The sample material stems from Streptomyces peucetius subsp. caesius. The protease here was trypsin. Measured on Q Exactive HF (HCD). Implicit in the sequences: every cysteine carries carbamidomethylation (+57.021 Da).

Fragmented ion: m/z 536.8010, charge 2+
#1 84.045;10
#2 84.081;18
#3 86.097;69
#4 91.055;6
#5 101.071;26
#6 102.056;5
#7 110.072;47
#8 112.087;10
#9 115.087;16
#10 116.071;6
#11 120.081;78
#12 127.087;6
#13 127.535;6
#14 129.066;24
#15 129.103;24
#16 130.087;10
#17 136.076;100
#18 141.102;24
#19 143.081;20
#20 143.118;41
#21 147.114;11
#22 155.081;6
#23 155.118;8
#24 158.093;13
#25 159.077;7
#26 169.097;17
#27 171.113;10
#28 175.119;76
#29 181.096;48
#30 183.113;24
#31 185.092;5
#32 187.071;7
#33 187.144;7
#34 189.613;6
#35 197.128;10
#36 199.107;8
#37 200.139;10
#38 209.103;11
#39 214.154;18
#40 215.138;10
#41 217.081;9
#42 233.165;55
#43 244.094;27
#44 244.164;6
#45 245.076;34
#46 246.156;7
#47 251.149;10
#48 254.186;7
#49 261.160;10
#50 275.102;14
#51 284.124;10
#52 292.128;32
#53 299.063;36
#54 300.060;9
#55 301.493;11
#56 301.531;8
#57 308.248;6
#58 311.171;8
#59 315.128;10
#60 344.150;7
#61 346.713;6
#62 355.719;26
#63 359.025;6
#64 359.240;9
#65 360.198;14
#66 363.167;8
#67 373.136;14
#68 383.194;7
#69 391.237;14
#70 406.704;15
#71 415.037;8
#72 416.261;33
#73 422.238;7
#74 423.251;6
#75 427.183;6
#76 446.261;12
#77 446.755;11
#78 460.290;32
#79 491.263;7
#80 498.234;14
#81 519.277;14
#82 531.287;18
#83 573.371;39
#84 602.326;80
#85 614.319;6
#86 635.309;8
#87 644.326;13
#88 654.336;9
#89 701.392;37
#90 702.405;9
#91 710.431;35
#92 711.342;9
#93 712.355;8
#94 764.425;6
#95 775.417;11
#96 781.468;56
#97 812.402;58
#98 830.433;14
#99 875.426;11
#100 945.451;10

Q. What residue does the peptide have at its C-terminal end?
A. It is arginine (R).

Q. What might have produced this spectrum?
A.
1) YQAHLTIAR (confidence 99%)

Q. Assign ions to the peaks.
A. [(84.05, "imm Q-NH3"), (86.10, "imm L/I"), (101.07, "imm Q"), (110.07, "imm H"), (112.09, "imm R-NH3"), (136.08, "imm Y"), (158.09, "y1-NH3"), (175.12, "y1"), (246.16, "y2"), (275.10, "b2-NH3"), (292.13, "b2"), (346.71, "y6-H2O++"), (355.72, "y6++"), (359.24, "y3"), (363.17, "b3"), (391.24, "y7++"), (446.26, "y8-H2O++"), (446.76, "y8-NH3++"), (460.29, "y4"), (573.37, "y5"), (710.43, "y6"), (781.47, "y7")]
Looks chimeric with: GADEVADQLR (2+, m/z 537.27): b2 129.07, b3 244.09, b4 373.14, y3 416.26, y4 531.29, y5 602.33, y6 701.39, y7 830.43